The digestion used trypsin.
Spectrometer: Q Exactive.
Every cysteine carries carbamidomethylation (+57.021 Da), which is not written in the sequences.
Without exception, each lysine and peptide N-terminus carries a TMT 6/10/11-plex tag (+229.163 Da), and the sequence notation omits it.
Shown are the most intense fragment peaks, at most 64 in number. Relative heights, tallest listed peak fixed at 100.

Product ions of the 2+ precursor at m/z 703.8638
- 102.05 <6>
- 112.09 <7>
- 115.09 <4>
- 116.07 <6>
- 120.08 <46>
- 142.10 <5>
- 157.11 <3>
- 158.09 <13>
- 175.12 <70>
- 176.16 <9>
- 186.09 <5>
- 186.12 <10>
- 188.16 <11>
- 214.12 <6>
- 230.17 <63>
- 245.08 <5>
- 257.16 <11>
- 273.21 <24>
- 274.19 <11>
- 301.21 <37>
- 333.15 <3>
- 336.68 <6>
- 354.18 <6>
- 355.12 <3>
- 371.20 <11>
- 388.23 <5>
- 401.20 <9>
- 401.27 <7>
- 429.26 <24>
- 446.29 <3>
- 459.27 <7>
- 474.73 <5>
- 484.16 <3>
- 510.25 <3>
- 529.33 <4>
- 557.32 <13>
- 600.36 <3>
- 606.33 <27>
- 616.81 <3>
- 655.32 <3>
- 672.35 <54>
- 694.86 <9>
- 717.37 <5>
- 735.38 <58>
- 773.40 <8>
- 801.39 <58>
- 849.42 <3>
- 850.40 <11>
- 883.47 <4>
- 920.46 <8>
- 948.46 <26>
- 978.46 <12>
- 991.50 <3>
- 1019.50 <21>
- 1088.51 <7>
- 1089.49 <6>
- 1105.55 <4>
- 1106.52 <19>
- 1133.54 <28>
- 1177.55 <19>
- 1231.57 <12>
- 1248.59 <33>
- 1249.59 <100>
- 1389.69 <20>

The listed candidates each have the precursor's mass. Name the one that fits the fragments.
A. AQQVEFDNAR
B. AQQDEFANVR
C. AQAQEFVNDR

The answer is B, AQQDEFANVR.

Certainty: 99%
Ions assigned:
- immonium E, 102.05
- immonium R-NH3, 112.09
- immonium F, 120.08
- y1-H2O, 157.11
- y1-NH3, 158.09
- y1, 175.12
- int(AN), 186.09
- int(NV-CO), 186.12
- int(NV), 214.12
- intact tag, 230.17
- int(DE), 245.08
- y2-NH3, 257.16
- a1, 273.21
- y2, 274.19
- b1, 301.21
- int(FAN), 333.15
- y3-NH3, 371.20
- y3, 388.23
- a2, 401.27
- b2, 429.26
- y4, 459.27
- a3, 529.33
- b3, 557.32
- y5, 606.33
- b4-NH3, 655.32
- b4, 672.35
- prec-H2O++, 694.86
- y6-H2O, 717.37
- y6, 735.38
- a5, 773.40
- b5, 801.39
- y7, 850.40
- a6, 920.46
- b6, 948.46
- y8, 978.46
- a7, 991.50
- b7, 1019.50
- y9-H2O, 1088.51
- y9-NH3, 1089.49
- a8, 1105.55
- y9, 1106.52
- b8, 1133.54